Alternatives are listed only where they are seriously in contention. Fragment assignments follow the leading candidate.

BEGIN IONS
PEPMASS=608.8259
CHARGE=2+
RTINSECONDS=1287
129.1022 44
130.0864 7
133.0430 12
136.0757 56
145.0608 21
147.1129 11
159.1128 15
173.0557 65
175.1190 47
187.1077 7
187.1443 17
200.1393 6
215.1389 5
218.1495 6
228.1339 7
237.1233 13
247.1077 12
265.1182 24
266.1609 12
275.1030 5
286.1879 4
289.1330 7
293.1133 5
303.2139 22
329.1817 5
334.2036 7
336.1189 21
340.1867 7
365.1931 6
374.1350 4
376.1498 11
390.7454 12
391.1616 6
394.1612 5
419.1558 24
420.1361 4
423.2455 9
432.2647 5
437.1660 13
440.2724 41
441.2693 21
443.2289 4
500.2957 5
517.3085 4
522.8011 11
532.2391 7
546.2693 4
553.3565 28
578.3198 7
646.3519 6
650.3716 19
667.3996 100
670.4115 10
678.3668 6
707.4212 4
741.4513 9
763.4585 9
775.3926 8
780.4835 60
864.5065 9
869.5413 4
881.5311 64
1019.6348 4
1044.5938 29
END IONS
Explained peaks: 136.0757 is Y immonium, 145.0608 is a1, 173.0557 is b1, 175.1190 is y1, 187.1443 is internal TI-CO, 200.1393 is internal IN-CO, 215.1389 is internal TI, 228.1339 is internal IN, 237.1233 is internal YT-CO, 247.1077 is internal YT-H2O, 265.1182 is internal YT, 266.1609 is internal HK, 286.1879 is y2-NH3, 303.2139 is y2, 329.1817 is internal TIN, 334.2036 is y5^2, 336.1189 is b2, 365.1931 is internal NIH, 390.7454 is y6^2, 419.1558 is b3-H2O, 423.2455 is y3-NH3, 432.2647 is y7-H2O^2, 437.1660 is b3, 440.2724 is y3, 441.2693 is y7^2, 522.8011 is y8^2, 532.2391 is b4-H2O, 553.3565 is y4, 650.3716 is y5-NH3, 667.3996 is y5, 763.4585 is y6-NH3, 780.4835 is y6, 864.5065 is y7-NH3, 881.5311 is y7, 1044.5938 is y8
Assignment: [Carbamyl]-EYTINIHKR, near certain, 99%
Precursor mass error: +1.0 ppm
Bond coverage: 8 of 8
Order not shown by the fragments: none

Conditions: This one is from Homo sapiens. Sample details: clinical group: histologically normal; time: adult; material: natural killer cells; extract: basic reversed-phase peptide fractionation; method: basic reversed-phase fractionation, LTQ Orbitrap Elite; fraction: 26. Enzyme: trypsin. The peptide ions were fragmented by HCD.